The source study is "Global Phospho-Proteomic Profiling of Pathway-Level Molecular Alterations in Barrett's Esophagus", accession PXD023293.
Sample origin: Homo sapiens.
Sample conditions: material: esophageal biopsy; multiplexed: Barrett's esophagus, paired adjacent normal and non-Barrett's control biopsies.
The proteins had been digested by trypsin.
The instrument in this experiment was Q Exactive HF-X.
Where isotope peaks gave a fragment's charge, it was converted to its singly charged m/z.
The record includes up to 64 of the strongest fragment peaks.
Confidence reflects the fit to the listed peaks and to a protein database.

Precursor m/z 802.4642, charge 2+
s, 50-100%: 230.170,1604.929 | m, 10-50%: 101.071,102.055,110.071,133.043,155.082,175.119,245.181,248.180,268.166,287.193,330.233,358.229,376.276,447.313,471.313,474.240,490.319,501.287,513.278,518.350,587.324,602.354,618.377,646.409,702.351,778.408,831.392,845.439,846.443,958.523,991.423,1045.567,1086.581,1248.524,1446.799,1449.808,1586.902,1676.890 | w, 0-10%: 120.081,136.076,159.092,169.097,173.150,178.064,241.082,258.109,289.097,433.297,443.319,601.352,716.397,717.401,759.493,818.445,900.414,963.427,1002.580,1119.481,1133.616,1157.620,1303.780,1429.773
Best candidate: [TMT6plex]-GALMNEIQAAK[TMT6plex] - near certain, 99%
Mods: a TMT 6/10/11-plex tag on the N-terminus and a TMT 6/10/11-plex tag on K11
Calculated mass: 1602.9169 Da
Matched intensity: 38%
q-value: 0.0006
Precursor neutral mass: 1602.914 Da
Stretches of unproven order: none
Explained peaks:
101.071,imm(Q)
102.055,imm(E)
230.170,whole tag
287.193,b1
330.233,a2
358.229,b2
376.276,y1
443.319,a3
447.313,y2
471.313,b3
518.350,y3
602.354,b4
646.409,y4
716.397,b5
759.493,y5
845.439,b6
958.523,b7
1002.580,y7
1086.581,b8
1133.616,y8
1157.620,b9